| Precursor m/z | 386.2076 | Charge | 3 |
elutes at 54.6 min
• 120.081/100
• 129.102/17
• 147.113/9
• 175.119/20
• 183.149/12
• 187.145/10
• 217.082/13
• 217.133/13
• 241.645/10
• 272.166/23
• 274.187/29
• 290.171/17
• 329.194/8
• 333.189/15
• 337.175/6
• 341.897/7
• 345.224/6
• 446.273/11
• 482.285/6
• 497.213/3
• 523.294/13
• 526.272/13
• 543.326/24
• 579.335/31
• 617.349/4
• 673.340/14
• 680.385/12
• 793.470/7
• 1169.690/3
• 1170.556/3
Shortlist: {"FSEITPHAVR": "99%"}
Modified residues: none
Formula: C52H81N15O15
Calculated mass: 1155.6037 Da
Explained intensity: 55%
Species: Homo sapiens
Order not shown by the fragments: F1-E3
Fragment assignments: 120.08 imm F, 175.12 y1+, 217.08 internal-SE, 241.65 y4++, 274.19 y2+, 290.17 y5++, 345.22 y3+, 482.29 y4+, 579.34 y5+, 680.39 y6+, 793.47 y7+

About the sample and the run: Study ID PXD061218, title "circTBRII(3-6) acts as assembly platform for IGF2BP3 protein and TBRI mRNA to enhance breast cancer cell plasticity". Sample origin: Homo sapiens. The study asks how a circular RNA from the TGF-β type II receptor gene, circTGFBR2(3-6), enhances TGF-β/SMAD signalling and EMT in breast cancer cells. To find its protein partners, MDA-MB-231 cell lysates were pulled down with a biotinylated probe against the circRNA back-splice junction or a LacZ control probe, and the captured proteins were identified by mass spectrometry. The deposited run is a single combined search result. Conditions of this sample: strain: MDA-MB-231; material: cell lysate; extract: RNA pull-down with biotinylated antisense probe, on-bead tryptic digest. Protein digestion was performed with trypsin. Fragmentation: HCD; instrument: Orbitrap Exploris 480.